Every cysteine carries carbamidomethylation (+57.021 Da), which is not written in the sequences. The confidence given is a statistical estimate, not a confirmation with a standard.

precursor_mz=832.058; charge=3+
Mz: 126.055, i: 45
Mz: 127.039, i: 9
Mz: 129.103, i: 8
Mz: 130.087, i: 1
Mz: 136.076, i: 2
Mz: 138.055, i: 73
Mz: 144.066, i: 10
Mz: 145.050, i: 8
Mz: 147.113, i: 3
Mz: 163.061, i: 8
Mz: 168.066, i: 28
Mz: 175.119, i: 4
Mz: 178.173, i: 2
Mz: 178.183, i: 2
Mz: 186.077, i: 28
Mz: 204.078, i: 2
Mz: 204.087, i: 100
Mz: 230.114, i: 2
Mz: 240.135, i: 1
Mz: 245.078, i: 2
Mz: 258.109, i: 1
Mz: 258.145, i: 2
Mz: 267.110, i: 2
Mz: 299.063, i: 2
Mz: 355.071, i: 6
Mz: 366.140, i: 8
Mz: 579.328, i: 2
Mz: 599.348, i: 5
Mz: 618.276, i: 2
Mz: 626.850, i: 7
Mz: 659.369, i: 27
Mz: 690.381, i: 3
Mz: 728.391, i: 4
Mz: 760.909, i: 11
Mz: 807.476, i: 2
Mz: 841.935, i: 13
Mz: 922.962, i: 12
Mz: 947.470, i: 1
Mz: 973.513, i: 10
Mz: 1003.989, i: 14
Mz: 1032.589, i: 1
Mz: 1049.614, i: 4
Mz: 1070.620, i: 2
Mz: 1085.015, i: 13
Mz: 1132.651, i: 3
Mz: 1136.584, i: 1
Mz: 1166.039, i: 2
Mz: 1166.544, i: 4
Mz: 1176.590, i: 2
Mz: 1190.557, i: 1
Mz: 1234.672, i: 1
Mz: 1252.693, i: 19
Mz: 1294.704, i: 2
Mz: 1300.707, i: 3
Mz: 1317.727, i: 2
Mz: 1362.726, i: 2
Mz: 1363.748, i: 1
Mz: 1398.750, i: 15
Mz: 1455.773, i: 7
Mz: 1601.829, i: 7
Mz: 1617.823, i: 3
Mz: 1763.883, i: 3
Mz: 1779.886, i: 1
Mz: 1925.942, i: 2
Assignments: 175.119 is y1 +R, 690.381 is y6, 230.114 is b2 +TQ
Candidate: TQELRTAKDSDDDDDVTVTVDR (toss-up)
Observed mass: 2493.152 Da

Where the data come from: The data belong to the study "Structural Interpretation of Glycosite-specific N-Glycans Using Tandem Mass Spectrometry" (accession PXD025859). Sample details: organism: Mus musculus; material: brain; treatment: untreated; extract: MAX glycopeptide enrichment. Enzyme used for proteolysis: trypsin. Spectra were recorded on Orbitrap Fusion Lumos using HCD fragmentation.